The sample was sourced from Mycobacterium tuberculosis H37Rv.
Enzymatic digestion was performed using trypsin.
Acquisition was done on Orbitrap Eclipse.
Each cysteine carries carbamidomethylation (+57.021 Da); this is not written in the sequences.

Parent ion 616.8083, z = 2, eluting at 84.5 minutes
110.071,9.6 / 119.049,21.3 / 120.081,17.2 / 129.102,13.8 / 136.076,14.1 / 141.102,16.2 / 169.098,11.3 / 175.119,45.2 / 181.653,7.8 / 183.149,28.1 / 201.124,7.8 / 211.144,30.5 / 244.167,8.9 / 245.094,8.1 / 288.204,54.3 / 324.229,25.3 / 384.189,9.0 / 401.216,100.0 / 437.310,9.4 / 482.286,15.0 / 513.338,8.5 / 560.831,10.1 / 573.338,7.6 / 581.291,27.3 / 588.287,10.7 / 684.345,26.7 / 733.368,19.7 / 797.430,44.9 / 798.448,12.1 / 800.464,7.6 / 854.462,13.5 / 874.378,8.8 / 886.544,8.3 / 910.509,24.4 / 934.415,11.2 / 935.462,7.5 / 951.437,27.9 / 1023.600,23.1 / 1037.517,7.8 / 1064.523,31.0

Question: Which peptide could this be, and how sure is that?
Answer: APLW(diox)CAVDLR (strong)

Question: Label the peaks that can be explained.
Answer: {"a2": 141.102, "b2": 169.098, "y1": 175.119, "y2": 288.204, "y5": 573.338, "y9++": 581.291, "y6": 733.368, "y7-NH3": 934.415, "y7": 951.437, "y8": 1064.523}

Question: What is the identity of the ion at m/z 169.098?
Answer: At m/z 169.098: b2, corresponding to the first 2 residues (AP), charge 1+.

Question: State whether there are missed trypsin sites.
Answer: No, none.

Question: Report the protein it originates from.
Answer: 2-isopropylmalate synthase (leuA, P9WQB3), residues 71 to 80.